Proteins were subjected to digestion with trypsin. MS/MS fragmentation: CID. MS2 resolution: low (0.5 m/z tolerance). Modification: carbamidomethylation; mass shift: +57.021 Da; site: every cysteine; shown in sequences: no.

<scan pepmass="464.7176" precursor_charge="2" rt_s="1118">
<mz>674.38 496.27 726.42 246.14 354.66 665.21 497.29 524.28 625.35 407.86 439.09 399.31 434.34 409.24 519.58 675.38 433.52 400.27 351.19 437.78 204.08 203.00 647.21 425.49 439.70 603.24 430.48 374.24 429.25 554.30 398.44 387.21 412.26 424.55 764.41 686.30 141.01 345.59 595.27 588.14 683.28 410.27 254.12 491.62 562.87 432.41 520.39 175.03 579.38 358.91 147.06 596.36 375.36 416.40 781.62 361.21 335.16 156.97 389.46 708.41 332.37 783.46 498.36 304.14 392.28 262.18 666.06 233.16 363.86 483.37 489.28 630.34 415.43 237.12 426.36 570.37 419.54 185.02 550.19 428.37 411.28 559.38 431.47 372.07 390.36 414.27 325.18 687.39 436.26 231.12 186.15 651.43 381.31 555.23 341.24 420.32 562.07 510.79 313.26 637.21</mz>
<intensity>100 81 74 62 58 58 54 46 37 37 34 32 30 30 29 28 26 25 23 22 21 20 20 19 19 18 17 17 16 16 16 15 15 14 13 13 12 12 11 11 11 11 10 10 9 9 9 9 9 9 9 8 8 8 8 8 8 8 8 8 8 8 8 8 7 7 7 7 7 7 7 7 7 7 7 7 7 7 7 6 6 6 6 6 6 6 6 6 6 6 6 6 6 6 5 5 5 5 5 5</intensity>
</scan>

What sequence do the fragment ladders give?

Given a precursor m/z of 464.7176 and a charge of 2+, the neutral mass equals 927.421 Da.

y ions in order from the C-terminus, measured from water plus a proton (19.018):
y1 147.06: +128.04 = K/Q
y2 246.14: +99.08 = V
y3 361.21: +115.07 = D
y4 524.28: +163.07 = Y
y5 625.35: +101.07 = T
y6 726.42: +101.07 = T
Beyond the last y ion, up to the whole peptide (MH+): 202.01 = possibly A + M, or D + S, or T + T (order not shown)

b fragments, read from the N-terminus, starting with one proton (1.007):
b2 203.00: +201.99 = possibly A + M, or D + S, or T + T (order not shown)
b3 304.14: +101.14 = T
b? 683.28: +379.14 = a gap (residues unknown)
Gap between the last b ion and the whole peptide (MH+, less water): 227.14 = possibly A + R, or K/Q + V, or L/I + N (order not shown)

Putting the steps together: [201.99]TTYDV(K/Q). This is not a full sequence.

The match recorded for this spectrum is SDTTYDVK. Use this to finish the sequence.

Gap 201.99 -> SD (202.059)
Calculated mass 927.419 Da; observed 927.421 Da.

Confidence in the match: firm
Assigned peaks: 147.06 -> y1 | 175.03 -> a2 | 185.02 -> b2-H2O | 203.00 -> b2 | 246.14 -> y2 | 304.14 -> b3 | 361.21 -> y3 | 387.21 -> b4-H2O | 524.28 -> y4 | 550.19 -> b5-H2O | 625.35 -> y5 | 665.21 -> b6-H2O | 666.06 -> b6-H2O 13C | 683.28 -> b6 | 708.41 -> y6-H2O | 726.42 -> y6 | 764.41 -> b7-H2O